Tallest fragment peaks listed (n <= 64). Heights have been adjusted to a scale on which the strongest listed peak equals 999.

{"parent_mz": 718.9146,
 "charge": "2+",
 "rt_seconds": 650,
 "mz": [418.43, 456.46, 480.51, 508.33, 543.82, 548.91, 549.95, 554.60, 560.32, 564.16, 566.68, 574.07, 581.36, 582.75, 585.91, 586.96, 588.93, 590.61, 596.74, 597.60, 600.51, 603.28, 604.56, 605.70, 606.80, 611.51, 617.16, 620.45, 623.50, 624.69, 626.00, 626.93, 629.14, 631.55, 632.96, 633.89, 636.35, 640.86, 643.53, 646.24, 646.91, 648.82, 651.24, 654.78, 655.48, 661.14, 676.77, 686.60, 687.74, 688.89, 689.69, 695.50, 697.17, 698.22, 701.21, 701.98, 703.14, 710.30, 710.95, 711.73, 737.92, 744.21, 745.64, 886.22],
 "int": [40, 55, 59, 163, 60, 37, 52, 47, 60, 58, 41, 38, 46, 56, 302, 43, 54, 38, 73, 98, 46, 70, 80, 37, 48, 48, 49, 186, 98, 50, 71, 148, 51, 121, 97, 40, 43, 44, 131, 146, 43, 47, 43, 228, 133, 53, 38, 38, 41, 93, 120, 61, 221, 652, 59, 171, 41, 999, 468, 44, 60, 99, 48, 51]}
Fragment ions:
m/z 597.60: y10++ or b10++
Assignment: RSRPETGRPRPK
Match confidence: strong, 90%
Lower-ranked matches: -
Modified residues: none | Molecular formula: C59H105N25O17 | Calculated mass: 1435.8120 Da | Bonds covered: 0 of 11 | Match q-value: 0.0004 | Residues whose order the peaks leave open: R1-K12

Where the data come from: The protease here was trypsin. Measured on Orbitrap Eclipse. Fragment tolerance: 0.5 m/z.